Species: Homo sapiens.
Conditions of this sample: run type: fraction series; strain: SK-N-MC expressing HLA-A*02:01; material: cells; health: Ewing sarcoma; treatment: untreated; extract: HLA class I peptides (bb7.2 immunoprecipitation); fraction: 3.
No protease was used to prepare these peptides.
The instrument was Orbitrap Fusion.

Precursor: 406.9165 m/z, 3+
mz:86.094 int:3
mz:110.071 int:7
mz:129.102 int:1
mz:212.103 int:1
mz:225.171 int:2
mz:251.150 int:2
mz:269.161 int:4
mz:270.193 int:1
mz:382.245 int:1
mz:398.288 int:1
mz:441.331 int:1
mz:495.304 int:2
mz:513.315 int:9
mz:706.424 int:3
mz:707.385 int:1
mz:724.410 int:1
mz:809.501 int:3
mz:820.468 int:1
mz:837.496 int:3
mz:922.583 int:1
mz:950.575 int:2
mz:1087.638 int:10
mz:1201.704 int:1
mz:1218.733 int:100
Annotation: imm. L/I 86.094, imm. H 110.071, y2-H2O 251.150, y2 269.161, b2 270.193, y3 382.245, b3 398.288, b4-H2O 495.304, b4 513.315, y6 706.424, b6-NH3 707.385, b6 724.410, a7 809.501, b7-NH3 820.468, b7 837.496, a8 922.583, b8 950.575, b9 1087.638, parent 1218.733
What it could be:
1. RLKDPNIIHL (prob. 99%)
Mods: none; Elemental formula: C55H95N17O14; Calculated mass: 1217.7244 Da; Error: +2.6 ppm; Intensity explained: 96%; Cleavages seen: 7 of 9; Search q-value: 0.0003; Neutral mass: 1217.728 Da